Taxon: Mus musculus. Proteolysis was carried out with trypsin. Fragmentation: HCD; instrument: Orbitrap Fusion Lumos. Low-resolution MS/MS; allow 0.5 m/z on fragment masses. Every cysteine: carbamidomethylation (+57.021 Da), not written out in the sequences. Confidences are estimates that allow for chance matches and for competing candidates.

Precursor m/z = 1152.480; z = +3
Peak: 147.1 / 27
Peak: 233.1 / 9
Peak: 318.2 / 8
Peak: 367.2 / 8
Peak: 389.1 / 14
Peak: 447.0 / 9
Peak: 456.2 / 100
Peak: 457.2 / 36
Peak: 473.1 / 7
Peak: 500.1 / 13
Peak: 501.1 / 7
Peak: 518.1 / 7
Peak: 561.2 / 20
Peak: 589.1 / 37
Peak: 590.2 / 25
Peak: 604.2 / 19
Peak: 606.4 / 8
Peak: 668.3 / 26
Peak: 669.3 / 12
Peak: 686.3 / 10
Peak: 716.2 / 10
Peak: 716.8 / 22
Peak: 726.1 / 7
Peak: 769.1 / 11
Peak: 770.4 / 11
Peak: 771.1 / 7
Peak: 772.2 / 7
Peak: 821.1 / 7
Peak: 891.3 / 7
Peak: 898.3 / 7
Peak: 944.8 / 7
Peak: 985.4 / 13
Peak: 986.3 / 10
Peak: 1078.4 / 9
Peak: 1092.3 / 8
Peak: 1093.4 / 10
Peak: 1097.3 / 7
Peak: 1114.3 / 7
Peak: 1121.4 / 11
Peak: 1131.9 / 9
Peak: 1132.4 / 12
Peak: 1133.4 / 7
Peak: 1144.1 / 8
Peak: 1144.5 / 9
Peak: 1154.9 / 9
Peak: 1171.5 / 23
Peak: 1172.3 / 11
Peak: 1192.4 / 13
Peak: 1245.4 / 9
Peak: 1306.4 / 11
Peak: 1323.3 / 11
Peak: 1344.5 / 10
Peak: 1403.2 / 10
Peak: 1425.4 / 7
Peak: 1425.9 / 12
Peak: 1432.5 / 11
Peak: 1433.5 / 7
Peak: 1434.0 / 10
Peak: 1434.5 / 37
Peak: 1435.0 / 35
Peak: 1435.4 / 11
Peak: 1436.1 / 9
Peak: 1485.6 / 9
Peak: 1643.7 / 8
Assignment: EAPYGAPPFDM[Oxidation]PDFEDDGGPYGESETPDPPSR
Confidence: 90%
Competing matches: none
Mods: oxidation on M11
Share of listed intensity explained: 47%
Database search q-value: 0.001
Source protein: Latent-transforming growth factor beta-binding protein 4 (Ltbp4, Q8K4G1)
Species: Mus musculus
Observed mass: 3454.418 Da
Residues whose order the peaks leave open: E1-G5, P8-M11, P12-G19, P20-Y21, S24-T26, P27-D28, P29-R32
Peak identities:
Peak: 147.1 / 27 [?]
Peak: 233.1 / 9 [?]
Peak: 318.2 / 8 [?]
Peak: 367.2 / 8 [?]
Peak: 389.1 / 14 [?]
Peak: 447.0 / 9 [?]
Peak: 456.2 / 100 [y4]
Peak: 457.2 / 36 [y4 13C]
Peak: 473.1 / 7 [?]
Peak: 500.1 / 13 [b5-H2O]
Peak: 501.1 / 7 [?]
Peak: 518.1 / 7 [b5]
Peak: 561.2 / 20 [a6]
Peak: 589.1 / 37 [b6]
Peak: 590.2 / 25 [?]
Peak: 604.2 / 19 [?]
Peak: 606.4 / 8 [?]
Peak: 668.3 / 26 [y6]
Peak: 669.3 / 12 [y6 13C]
Peak: 686.3 / 10 [b7]
Peak: 716.2 / 10 [?]
Peak: 716.8 / 22 [y13²⁺]
Peak: 726.1 / 7 [?]
Peak: 769.1 / 11 [?]
Peak: 770.4 / 11 [?]
Peak: 771.1 / 7 [?]
Peak: 772.2 / 7 [?]
Peak: 821.1 / 7 [?]
Peak: 891.3 / 7 [?]
Peak: 898.3 / 7 [?]
Peak: 944.8 / 7 [?]
Peak: 985.4 / 13 [y9]
Peak: 986.3 / 10 [y9 13C]
Peak: 1078.4 / 9 [?]
Peak: 1092.3 / 8 [?]
Peak: 1093.4 / 10 [?]
Peak: 1097.3 / 7 [?]
Peak: 1114.3 / 7 [y10]
Peak: 1121.4 / 11 [?]
Peak: 1131.9 / 9 [?]
Peak: 1132.4 / 12 [y21²⁺]
Peak: 1133.4 / 7 [?]
Peak: 1144.1 / 8 [?]
Peak: 1144.5 / 9 [?]
Peak: 1154.9 / 9 [?]
Peak: 1171.5 / 23 [y11]
Peak: 1172.3 / 11 [y11 13C]
Peak: 1192.4 / 13 [b11]
Peak: 1245.4 / 9 [?]
Peak: 1306.4 / 11 [?]
Peak: 1323.3 / 11 [?]
Peak: 1344.5 / 10 [?]
Peak: 1403.2 / 10 [?]
Peak: 1425.4 / 7 [?]
Peak: 1425.9 / 12 [?]
Peak: 1432.5 / 11 [?]
Peak: 1433.5 / 7 [?]
Peak: 1434.0 / 10 [?]
Peak: 1434.5 / 37 [y26²⁺]
Peak: 1435.0 / 35 [?]
Peak: 1435.4 / 11 [?]
Peak: 1436.1 / 9 [?]
Peak: 1485.6 / 9 [?]
Peak: 1643.7 / 8 [y16-NH3]